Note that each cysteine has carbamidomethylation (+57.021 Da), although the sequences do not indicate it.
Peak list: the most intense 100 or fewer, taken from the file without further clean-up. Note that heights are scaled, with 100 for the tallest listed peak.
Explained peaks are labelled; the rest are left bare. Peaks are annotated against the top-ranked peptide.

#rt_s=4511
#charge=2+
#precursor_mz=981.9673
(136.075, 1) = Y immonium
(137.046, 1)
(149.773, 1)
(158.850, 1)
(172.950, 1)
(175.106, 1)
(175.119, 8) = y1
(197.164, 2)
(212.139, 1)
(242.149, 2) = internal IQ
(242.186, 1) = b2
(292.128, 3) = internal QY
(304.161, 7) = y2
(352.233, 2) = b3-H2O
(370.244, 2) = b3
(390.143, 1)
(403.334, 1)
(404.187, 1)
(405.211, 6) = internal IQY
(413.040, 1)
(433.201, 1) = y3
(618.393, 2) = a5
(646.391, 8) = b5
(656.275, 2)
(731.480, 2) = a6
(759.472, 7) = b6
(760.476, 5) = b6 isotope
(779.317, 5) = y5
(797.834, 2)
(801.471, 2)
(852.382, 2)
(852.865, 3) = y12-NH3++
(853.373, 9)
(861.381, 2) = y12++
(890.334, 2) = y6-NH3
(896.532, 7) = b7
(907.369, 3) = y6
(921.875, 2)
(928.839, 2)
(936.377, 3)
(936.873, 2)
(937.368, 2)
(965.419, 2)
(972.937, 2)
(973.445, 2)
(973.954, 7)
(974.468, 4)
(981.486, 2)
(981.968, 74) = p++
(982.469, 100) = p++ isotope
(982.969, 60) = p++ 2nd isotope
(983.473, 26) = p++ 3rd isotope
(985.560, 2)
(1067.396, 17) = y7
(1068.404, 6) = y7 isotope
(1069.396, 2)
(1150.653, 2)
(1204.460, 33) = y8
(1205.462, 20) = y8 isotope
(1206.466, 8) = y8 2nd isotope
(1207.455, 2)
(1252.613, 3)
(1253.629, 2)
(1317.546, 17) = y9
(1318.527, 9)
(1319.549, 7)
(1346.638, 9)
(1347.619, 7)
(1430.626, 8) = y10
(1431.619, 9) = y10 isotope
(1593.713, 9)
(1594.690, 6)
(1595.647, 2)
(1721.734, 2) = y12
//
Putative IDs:
1. KIQYLIHCQWCEER (prob. 99%)
Formula: C86H131N25O24S2
Precursor error: -2.0 ppm
Matched intensity: 79%
Backbone bonds with an ion: 11 of 13
Taxon: Homo sapiens

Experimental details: Sample species: Homo sapiens. Experimental condition: strain: K562; treatment: none (nuclear proteome); extract: nuclear extract, FASP digest; method: label-free, SAX fractionation; fraction: SAX pH 6. Digestion enzyme: trypsin. The fragments were produced by HCD.